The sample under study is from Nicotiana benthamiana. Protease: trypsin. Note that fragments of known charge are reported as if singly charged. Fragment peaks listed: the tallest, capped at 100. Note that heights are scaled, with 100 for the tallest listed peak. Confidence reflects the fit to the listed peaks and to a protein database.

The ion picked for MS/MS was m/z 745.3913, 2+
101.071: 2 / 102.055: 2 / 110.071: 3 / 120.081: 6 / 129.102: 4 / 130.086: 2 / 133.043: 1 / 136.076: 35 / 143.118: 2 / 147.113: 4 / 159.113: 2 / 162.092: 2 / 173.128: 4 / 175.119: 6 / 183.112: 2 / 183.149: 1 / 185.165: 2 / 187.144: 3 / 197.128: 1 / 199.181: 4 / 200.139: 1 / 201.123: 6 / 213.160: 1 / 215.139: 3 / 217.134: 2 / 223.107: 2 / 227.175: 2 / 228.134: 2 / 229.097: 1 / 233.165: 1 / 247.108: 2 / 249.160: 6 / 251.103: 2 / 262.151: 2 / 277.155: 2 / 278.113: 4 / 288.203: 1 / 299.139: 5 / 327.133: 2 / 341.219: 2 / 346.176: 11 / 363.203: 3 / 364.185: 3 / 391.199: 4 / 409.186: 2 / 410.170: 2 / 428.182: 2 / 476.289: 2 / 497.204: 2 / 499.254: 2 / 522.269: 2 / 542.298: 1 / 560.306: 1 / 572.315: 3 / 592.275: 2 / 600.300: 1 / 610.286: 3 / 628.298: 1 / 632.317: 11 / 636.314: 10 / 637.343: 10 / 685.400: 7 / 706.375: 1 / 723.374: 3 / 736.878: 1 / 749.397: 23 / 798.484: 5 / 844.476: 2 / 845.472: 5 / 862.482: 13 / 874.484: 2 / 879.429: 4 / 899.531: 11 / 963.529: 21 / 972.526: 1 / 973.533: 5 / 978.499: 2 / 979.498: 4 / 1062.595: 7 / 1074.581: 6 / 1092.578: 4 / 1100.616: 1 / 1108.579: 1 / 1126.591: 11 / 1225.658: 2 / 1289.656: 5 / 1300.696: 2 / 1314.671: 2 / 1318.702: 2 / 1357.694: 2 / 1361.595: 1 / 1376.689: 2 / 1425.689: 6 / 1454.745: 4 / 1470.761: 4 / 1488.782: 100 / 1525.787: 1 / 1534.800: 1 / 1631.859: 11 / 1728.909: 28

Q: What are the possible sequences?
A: LSYYTILNLM(+15.99)SR
Chance of being right: 0.99
Runners-up: nothing close

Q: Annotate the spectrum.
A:
ion	m/z
imm(Y)	136.076
y6	749.397
y8	963.529
y7	862.482
y8-CH4SO	899.531
y9	1126.591
b3-H2O	346.176
y5	636.314
y9-CH4SO	1062.595
y6-CH4SO	685.400
y1	175.119
b2	201.123
y7-CH4SO	798.484
y10	1289.656
a2	173.128
b5-H2O	610.286
y5-CH4SO	572.315
b3	364.185
b6-H2O	723.374
y7-H2O	844.476
y3	409.186
int. YYT-H2O	410.170
y4	522.269
y10-CH4SO	1225.658
int. ILN	341.219
y11	1376.689
y2	262.151
int. YYT	428.182
b2-H2O	183.112
prec-NH3^2+	736.878
y9-H2O	1108.579
b5	628.298
a5	600.300

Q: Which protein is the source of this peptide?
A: RNA helicase (LOC104219768, A0A1U7W2F0, Nicotiana sylvestris), residues 538 to 549; the same sequence is also encoded elsewhere (other genes: 1).